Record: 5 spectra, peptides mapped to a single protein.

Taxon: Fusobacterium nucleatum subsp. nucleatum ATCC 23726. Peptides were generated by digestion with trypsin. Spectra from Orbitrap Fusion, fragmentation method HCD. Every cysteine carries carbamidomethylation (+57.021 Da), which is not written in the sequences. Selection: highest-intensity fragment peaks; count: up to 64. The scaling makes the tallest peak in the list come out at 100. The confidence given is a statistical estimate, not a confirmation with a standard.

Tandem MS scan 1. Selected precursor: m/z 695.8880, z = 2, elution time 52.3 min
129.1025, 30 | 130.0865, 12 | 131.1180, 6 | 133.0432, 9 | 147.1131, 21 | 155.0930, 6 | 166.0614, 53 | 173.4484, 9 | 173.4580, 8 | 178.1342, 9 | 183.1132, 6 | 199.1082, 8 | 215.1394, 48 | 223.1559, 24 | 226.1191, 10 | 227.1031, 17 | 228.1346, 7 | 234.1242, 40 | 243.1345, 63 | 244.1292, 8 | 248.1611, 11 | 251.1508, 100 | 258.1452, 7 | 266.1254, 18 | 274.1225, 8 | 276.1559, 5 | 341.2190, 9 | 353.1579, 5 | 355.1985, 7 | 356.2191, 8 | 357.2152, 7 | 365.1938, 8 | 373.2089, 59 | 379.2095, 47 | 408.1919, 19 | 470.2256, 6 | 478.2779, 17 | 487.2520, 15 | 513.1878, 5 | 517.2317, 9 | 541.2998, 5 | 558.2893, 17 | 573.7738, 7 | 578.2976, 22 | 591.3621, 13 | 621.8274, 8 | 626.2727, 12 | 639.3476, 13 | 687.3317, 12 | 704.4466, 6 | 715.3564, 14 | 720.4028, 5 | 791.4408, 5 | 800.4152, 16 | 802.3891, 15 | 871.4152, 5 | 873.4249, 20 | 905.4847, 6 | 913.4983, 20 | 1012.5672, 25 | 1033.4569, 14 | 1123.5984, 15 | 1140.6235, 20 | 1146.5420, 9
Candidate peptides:
1) IHQVLLEANPEK | 99%
What each peak is:
129.1025, 30 (y1-H2O) | 130.0865, 12 (y1-NH3) | 131.1180, 6 (?) | 133.0432, 9 (?) | 147.1131, 21 (y1) | 155.0930, 6 (?) | 166.0614, 53 (?) | 173.4484, 9 (?) | 173.4580, 8 (?) | 178.1342, 9 (?) | 183.1132, 6 (?) | 199.1082, 8 (internal-PE-CO) | 215.1394, 48 (?) | 223.1559, 24 (a2) | 226.1191, 10 (?) | 227.1031, 17 (internal-PE) | 228.1346, 7 (internal-QV) | 234.1242, 40 (?) | 243.1345, 63 (?) | 244.1292, 8 (?) | 248.1611, 11 (?) | 251.1508, 100 (b2) | 258.1452, 7 (y2-H2O) | 266.1254, 18 (internal-HQ) | 274.1225, 8 (?) | 276.1559, 5 (y2) | 341.2190, 9 (internal-QVL) | 353.1579, 5 (?) | 355.1985, 7 (y3-H2O) | 356.2191, 8 (?) | 357.2152, 7 (?) | 365.1938, 8 (internal-HQV) | 373.2089, 59 (y3) | 379.2095, 47 (b3) | 408.1919, 19 (?) | 470.2256, 6 (y4-NH3) | 478.2779, 17 (b4) | 487.2520, 15 (y4) | 513.1878, 5 (?) | 517.2317, 9 (?) | 541.2998, 5 (?) | 558.2893, 17 (y5) | 573.7738, 7 (?) | 578.2976, 22 (?) | 591.3621, 13 (b5) | 621.8274, 8 (?) | 626.2727, 12 (?) | 639.3476, 13 (y11 2+) | 687.3317, 12 (y6) | 704.4466, 6 (b6) | 715.3564, 14 (?) | 720.4028, 5 (?) | 791.4408, 5 (?) | 800.4152, 16 (y7) | 802.3891, 15 (?) | 871.4152, 5 (?) | 873.4249, 20 (?) | 905.4847, 6 (?) | 913.4983, 20 (y8) | 1012.5672, 25 (y9) | 1033.4569, 14 (?) | 1123.5984, 15 (y10-NH3) | 1140.6235, 20 (y10) | 1146.5420, 9 (?)
Another precursor seems to contribute: LELCASHGICTK [z=2] - b2 243.1345, y2 248.1611, b3 356.2191, y3 408.1919, y5 578.2976, y6 715.3564, y7 802.3891, y8 873.4249, y9 1033.4569, y10 1146.5420

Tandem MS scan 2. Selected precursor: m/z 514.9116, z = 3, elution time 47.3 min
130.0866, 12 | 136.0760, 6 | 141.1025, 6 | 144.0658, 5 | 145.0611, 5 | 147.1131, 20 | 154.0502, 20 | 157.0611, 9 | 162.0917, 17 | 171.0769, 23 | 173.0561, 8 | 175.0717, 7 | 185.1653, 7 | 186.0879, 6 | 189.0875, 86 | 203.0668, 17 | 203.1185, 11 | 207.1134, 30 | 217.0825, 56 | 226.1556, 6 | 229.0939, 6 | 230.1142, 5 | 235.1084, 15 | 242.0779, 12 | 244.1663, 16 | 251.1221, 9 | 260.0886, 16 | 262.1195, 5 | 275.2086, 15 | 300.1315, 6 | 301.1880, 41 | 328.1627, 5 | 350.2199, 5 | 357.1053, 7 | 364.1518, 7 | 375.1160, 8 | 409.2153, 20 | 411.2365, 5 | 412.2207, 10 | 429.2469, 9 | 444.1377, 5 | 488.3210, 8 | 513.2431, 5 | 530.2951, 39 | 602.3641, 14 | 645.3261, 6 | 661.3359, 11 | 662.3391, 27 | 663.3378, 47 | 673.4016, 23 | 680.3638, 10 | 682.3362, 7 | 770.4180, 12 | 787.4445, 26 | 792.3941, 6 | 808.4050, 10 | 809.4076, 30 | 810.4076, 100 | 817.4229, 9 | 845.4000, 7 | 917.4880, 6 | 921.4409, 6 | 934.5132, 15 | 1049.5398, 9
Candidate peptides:
1) FSDGSDFNANNVKK | 99%
What each peak is:
130.0866, 12 (y1-NH3) | 136.0760, 6 (?) | 141.1025, 6 (?) | 144.0658, 5 (?) | 145.0611, 5 (?) | 147.1131, 20 (y1) | 154.0502, 20 (?) | 157.0611, 9 (?) | 162.0917, 17 (?) | 171.0769, 23 (?) | 173.0561, 8 (?) | 175.0717, 7 (?) | 185.1653, 7 (?) | 186.0879, 6 (?) | 189.0875, 86 (?) | 203.0668, 17 (?) | 203.1185, 11 (?) | 207.1134, 30 (a2) | 217.0825, 56 (?) | 226.1556, 6 (?) | 229.0939, 6 (?) | 230.1142, 5 (?) | 235.1084, 15 (b2) | 242.0779, 12 (internal-SDG-H2O) | 244.1663, 16 (?) | 251.1221, 9 (?) | 260.0886, 16 (internal-SDG) | 262.1195, 5 (?) | 275.2086, 15 (y2) | 300.1315, 6 (internal-NAN) | 301.1880, 41 (?) | 328.1627, 5 (internal-NNV) | 350.2199, 5 (?) | 357.1053, 7 (?) | 364.1518, 7 (?) | 375.1160, 8 (internal-DGSD) | 409.2153, 20 (?) | 411.2365, 5 (?) | 412.2207, 10 (?) | 429.2469, 9 (?) | 444.1377, 5 (?) | 488.3210, 8 (y4) | 513.2431, 5 (?) | 530.2951, 39 (?) | 602.3641, 14 (y5) | 645.3261, 6 (?) | 661.3359, 11 (?) | 662.3391, 27 (?) | 663.3378, 47 (?) | 673.4016, 23 (y6) | 680.3638, 10 (?) | 682.3362, 7 (?) | 770.4180, 12 (y7-NH3) | 787.4445, 26 (y7) | 792.3941, 6 (?) | 808.4050, 10 (?) | 809.4076, 30 (?) | 810.4076, 100 (?) | 817.4229, 9 (?) | 845.4000, 7 (?) | 917.4880, 6 (y8-NH3) | 921.4409, 6 (?) | 934.5132, 15 (y8) | 1049.5398, 9 (y9)

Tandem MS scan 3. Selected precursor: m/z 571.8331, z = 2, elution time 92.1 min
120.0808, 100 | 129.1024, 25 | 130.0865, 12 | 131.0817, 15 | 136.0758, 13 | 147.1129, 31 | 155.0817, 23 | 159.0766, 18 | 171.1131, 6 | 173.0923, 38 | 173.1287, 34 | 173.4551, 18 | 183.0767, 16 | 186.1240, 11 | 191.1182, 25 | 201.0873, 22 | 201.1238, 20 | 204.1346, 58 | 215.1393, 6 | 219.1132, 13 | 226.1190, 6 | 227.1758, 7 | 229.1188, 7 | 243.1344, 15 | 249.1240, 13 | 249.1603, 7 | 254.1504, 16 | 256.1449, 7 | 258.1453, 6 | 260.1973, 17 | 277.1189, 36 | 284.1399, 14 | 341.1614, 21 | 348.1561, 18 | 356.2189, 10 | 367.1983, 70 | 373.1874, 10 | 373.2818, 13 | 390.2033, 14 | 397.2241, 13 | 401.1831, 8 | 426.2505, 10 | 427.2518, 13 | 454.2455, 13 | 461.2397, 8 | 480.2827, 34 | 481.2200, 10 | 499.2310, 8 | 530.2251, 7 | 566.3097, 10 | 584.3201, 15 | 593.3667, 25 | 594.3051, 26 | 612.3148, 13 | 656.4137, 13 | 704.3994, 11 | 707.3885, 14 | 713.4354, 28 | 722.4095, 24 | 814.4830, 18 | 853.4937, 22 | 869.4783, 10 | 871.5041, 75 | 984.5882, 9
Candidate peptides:
1) ASIGTGPWILK | 99%
What each peak is:
120.0808, 100 (?) | 129.1024, 25 (y1-H2O) | 130.0865, 12 (y1-NH3) | 131.0817, 15 (a2) | 136.0758, 13 (?) | 147.1129, 31 (y1) | 155.0817, 23 (?) | 159.0766, 18 (b2) | 171.1131, 6 (?) | 173.0923, 38 (?) | 173.1287, 34 (?) | 173.4551, 18 (?) | 183.0767, 16 (?) | 186.1240, 11 (?) | 191.1182, 25 (?) | 201.0873, 22 (?) | 201.1238, 20 (?) | 204.1346, 58 (?) | 215.1393, 6 (?) | 219.1132, 13 (?) | 226.1190, 6 (?) | 227.1758, 7 (?) | 229.1188, 7 (?) | 243.1344, 15 (?) | 249.1240, 13 (?) | 249.1603, 7 (?) | 254.1504, 16 (b3-H2O) | 256.1449, 7 (?) | 258.1453, 6 (internal-SIG) | 260.1973, 17 (y2) | 277.1189, 36 (?) | 284.1399, 14 (?) | 341.1614, 21 (internal-GPW) | 348.1561, 18 (?) | 356.2189, 10 (?) | 367.1983, 70 (?) | 373.1874, 10 (?) | 373.2818, 13 (y3) | 390.2033, 14 (?) | 397.2241, 13 (internal-PWI) | 401.1831, 8 (?) | 426.2505, 10 (?) | 427.2518, 13 (y8-H2O 2+) | 454.2455, 13 (internal-GPWI) | 461.2397, 8 (?) | 480.2827, 34 (?) | 481.2200, 10 (?) | 499.2310, 8 (?) | 530.2251, 7 (?) | 566.3097, 10 (?) | 584.3201, 15 (?) | 593.3667, 25 (?) | 594.3051, 26 (?) | 612.3148, 13 (?) | 656.4137, 13 (y5) | 704.3994, 11 (?) | 707.3885, 14 (?) | 713.4354, 28 (y6) | 722.4095, 24 (?) | 814.4830, 18 (y7) | 853.4937, 22 (y8-H2O) | 869.4783, 10 (?) | 871.5041, 75 (y8) | 984.5882, 9 (y9)
Another precursor seems to contribute: EAAFEILYGK [z=2] - b2 201.0873, y2 204.1346, y3 367.1983, y4 480.2827, y5 593.3667, y6 722.4095, y7 869.4783

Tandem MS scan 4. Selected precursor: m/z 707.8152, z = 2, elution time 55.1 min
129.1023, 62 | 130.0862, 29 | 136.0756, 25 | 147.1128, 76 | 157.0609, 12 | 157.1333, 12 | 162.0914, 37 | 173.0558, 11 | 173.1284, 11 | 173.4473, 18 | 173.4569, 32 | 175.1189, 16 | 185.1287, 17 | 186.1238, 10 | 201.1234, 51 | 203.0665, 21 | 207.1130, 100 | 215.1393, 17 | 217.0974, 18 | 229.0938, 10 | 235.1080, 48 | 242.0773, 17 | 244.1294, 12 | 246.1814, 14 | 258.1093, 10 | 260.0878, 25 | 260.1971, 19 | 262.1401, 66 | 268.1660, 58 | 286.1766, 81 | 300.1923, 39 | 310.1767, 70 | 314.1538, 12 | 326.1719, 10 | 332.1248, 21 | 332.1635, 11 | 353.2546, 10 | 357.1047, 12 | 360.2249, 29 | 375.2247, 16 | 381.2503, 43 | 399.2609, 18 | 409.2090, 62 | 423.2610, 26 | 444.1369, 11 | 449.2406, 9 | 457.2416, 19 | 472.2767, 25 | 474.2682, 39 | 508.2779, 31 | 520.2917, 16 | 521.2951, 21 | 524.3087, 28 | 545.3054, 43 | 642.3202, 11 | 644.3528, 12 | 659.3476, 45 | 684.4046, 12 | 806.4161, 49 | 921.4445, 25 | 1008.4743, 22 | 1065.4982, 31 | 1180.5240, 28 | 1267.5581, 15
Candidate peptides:
1) FSDGSDFNANNVK | 99%
What each peak is:
129.1023, 62 (y1-H2O) | 130.0862, 29 (y1-NH3) | 136.0756, 25 (?) | 147.1128, 76 (y1) | 157.0609, 12 (?) | 157.1333, 12 (?) | 162.0914, 37 (?) | 173.0558, 11 (?) | 173.1284, 11 (?) | 173.4473, 18 (?) | 173.4569, 32 (?) | 175.1189, 16 (?) | 185.1287, 17 (?) | 186.1238, 10 (?) | 201.1234, 51 (?) | 203.0665, 21 (?) | 207.1130, 100 (a2) | 215.1393, 17 (?) | 217.0974, 18 (b2-H2O) | 229.0938, 10 (?) | 235.1080, 48 (b2) | 242.0773, 17 (internal-SDG-H2O) | 244.1294, 12 (?) | 246.1814, 14 (y2) | 258.1093, 10 (?) | 260.0878, 25 (internal-SDG) | 260.1971, 19 (?) | 262.1401, 66 (?) | 268.1660, 58 (?) | 286.1766, 81 (?) | 300.1923, 39 (?) | 310.1767, 70 (?) | 314.1538, 12 (?) | 326.1719, 10 (?) | 332.1248, 21 (b3-H2O) | 332.1635, 11 (?) | 353.2546, 10 (?) | 357.1047, 12 (?) | 360.2249, 29 (y3) | 375.2247, 16 (?) | 381.2503, 43 (?) | 399.2609, 18 (?) | 409.2090, 62 (?) | 423.2610, 26 (?) | 444.1369, 11 (?) | 449.2406, 9 (?) | 457.2416, 19 (y4-NH3) | 472.2767, 25 (?) | 474.2682, 39 (y4) | 508.2779, 31 (?) | 520.2917, 16 (?) | 521.2951, 21 (?) | 524.3087, 28 (?) | 545.3054, 43 (y5) | 642.3202, 11 (y6-NH3) | 644.3528, 12 (?) | 659.3476, 45 (y6) | 684.4046, 12 (?) | 806.4161, 49 (y7) | 921.4445, 25 (y8) | 1008.4743, 22 (y9) | 1065.4982, 31 (y10) | 1180.5240, 28 (y11) | 1267.5581, 15 (y12)

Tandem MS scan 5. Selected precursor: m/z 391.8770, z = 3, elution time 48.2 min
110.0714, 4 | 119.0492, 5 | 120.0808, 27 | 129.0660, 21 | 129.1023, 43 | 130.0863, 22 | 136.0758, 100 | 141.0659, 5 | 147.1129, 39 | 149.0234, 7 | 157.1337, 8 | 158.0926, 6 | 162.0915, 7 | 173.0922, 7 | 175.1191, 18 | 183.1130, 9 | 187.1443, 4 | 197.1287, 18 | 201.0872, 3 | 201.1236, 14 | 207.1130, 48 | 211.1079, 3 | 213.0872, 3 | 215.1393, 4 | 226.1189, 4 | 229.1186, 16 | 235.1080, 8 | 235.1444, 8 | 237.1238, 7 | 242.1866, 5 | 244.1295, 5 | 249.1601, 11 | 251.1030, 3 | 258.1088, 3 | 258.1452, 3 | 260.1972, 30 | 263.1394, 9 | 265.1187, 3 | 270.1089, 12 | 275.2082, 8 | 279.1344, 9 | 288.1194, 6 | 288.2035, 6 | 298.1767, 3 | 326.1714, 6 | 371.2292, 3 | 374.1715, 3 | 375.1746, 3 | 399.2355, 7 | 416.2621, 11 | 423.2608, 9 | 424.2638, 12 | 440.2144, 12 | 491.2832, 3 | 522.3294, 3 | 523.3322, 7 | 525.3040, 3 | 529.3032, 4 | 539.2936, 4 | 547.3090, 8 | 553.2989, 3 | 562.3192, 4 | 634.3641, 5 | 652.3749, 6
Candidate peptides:
1) YALTYATDKK | 95%
What each peak is:
110.0714, 4 (?) | 119.0492, 5 (?) | 120.0808, 27 (?) | 129.0660, 21 (?) | 129.1023, 43 (y1-H2O) | 130.0863, 22 (y1-NH3) | 136.0758, 100 (imm(Y)) | 141.0659, 5 (?) | 147.1129, 39 (y1) | 149.0234, 7 (?) | 157.1337, 8 (?) | 158.0926, 6 (?) | 162.0915, 7 (?) | 173.0922, 7 (?) | 175.1191, 18 (?) | 183.1130, 9 (?) | 187.1443, 4 (?) | 197.1287, 18 (?) | 201.0872, 3 (?) | 201.1236, 14 (?) | 207.1130, 48 (a2) | 211.1079, 3 (?) | 213.0872, 3 (?) | 215.1393, 4 (?) | 226.1189, 4 (?) | 229.1186, 16 (?) | 235.1080, 8 (b2) | 235.1444, 8 (?) | 237.1238, 7 (?) | 242.1866, 5 (?) | 244.1295, 5 (?) | 249.1601, 11 (?) | 251.1030, 3 (?) | 258.1088, 3 (?) | 258.1452, 3 (?) | 260.1972, 30 (?) | 263.1394, 9 (?) | 265.1187, 3 (?) | 270.1089, 12 (internal-ATD-H2O) | 275.2082, 8 (y2) | 279.1344, 9 (?) | 288.1194, 6 (internal-ATD) | 288.2035, 6 (?) | 298.1767, 3 (?) | 326.1714, 6 (?) | 371.2292, 3 (?) | 374.1715, 3 (?) | 375.1746, 3 (?) | 399.2355, 7 (?) | 416.2621, 11 (?) | 423.2608, 9 (?) | 424.2638, 12 (?) | 440.2144, 12 (?) | 491.2832, 3 (y4) | 522.3294, 3 (?) | 523.3322, 7 (?) | 525.3040, 3 (?) | 529.3032, 4 (?) | 539.2936, 4 (?) | 547.3090, 8 (?) | 553.2989, 3 (?) | 562.3192, 4 (y5) | 634.3641, 5 (?) | 652.3749, 6 (?)

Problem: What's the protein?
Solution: Nickel ABC transporter, periplasmic nickel-binding protein (nikA, D5RAX1).

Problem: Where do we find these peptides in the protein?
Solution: FSDGSDFNANNVK (106-118), FSDGSDFNANNVKK (106-119), ASIGTGPWILK (192-202), YALTYATDKK (300-309), IHQVLLEANPEK (469-480).

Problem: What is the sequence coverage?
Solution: 47 of 534 residues covered (9%).